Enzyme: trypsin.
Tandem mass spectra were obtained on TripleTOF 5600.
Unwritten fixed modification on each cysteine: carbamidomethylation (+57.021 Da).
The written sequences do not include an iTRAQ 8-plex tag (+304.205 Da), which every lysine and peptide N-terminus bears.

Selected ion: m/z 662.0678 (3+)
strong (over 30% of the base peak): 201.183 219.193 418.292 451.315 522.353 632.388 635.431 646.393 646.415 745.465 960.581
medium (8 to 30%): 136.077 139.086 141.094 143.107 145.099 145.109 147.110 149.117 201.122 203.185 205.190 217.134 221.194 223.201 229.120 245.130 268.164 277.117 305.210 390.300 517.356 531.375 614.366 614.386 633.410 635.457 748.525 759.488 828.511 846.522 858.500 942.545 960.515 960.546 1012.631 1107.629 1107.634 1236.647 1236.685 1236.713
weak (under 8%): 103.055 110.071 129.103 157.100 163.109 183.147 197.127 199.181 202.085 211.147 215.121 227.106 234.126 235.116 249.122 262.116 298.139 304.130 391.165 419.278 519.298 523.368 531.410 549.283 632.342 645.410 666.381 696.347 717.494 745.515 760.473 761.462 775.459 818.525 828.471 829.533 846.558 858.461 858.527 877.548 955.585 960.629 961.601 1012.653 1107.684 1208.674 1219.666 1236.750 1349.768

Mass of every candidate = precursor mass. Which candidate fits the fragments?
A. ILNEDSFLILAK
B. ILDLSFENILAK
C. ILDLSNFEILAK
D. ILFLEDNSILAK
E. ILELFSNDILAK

Selected: C, ILDLSNFEILAK.

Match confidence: 99%
Ions assigned: b1 at 418.292; y1 at 451.315; y2 at 522.353; b3 at 646.415; b6 at 960.581; y3 at 635.431; b2 at 531.375; b4 at 759.488; cleaved tag at 305.210; b8 at 1236.685; b5 at 846.522; b5-H2O at 828.511; a1 at 390.300; b6-H2O at 942.545; y4 at 748.525; b7 at 1107.634; b9 at 1349.768; b8-NH3 at 1219.666; y8-NH3 at 1208.674; a5 at 818.525